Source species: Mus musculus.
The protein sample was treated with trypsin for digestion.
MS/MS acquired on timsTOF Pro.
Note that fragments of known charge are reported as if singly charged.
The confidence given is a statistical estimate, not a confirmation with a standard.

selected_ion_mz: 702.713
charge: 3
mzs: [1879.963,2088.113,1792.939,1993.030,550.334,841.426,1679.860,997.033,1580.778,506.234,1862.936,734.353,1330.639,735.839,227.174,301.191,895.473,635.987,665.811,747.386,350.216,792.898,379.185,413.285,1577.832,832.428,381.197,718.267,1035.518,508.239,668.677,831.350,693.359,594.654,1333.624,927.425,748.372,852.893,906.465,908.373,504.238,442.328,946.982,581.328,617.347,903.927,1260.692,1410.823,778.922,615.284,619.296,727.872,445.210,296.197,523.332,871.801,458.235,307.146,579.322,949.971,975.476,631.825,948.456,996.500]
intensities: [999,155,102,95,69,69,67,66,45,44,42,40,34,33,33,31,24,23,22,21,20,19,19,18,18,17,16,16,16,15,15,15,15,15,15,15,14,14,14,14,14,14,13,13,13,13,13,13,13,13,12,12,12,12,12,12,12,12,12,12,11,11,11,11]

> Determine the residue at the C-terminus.
The residue is lysine (K).

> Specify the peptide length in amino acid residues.
18 residues.

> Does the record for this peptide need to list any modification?
Yes, record carbamidomethylation on C17.

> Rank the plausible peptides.
1. LLSLVIHPEEEVQIQAC(cam)K (99%)

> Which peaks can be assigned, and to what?
1879.96 (y16), 1792.94 (y15), 1993.03 (y17), 1679.86 (y14), 997.03 (y17++), 1580.78 (y13), 506.23 (y4), 1862.94 (y16-NH3), 734.35 (y12++), 1330.64 (y11), 227.17 (b2), 665.81 (y11++), 747.39 (y6), 1260.69 (b11), 296.20 (b3-H2O), 307.15 (y2)